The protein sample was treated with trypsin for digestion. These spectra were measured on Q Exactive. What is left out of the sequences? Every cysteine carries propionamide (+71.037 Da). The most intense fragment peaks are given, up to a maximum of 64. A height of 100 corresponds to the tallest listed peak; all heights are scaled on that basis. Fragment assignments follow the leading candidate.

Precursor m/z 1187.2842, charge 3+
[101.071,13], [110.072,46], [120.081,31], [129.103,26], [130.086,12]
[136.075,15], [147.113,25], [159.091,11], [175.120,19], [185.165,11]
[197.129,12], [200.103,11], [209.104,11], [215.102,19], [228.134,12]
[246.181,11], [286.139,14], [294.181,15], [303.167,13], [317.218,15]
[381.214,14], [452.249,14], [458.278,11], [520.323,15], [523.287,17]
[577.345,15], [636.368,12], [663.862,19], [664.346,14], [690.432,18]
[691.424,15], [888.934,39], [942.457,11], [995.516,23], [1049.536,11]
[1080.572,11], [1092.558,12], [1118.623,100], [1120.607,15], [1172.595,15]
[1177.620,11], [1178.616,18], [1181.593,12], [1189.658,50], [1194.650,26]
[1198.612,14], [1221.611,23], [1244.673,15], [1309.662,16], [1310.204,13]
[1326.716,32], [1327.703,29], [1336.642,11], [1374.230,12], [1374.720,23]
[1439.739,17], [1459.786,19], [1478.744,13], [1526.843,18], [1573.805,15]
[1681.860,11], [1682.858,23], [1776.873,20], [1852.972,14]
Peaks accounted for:
147.113,y1
294.181,y2
381.214,y3
452.249,y4
523.287,y5
636.368,y6
1118.623,y11
1189.658,y12
1326.716,y13
663.862,y13++
1526.843,y15
1194.650,y22++
1374.230,y25++
1573.805,y30++
215.102,b2
286.139,b3
1221.611,b23++
129.103,y1-H2O
130.086,y1-NH3
1181.593,precursor-NH3+++
200.103,AQ internal
209.104,HA internal
228.134,QV internal
101.071,immonium Q
110.072,immonium H
120.081,immonium F
First choice: VDAQGGDGIEMVHELQQLLSLHAPSAQVLAASFK (confidence 90%)
Calculated mass: 3558.8141 Da | Precursor mass error: +4.7 ppm | Share of listed intensity explained: 50% | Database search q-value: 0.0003 | Precursor neutral mass: 3558.831 Da | Order not fixed by the main ion series: V1-D2, G5-I9, E10-V12, H13-L19, S20-L21, P24-V28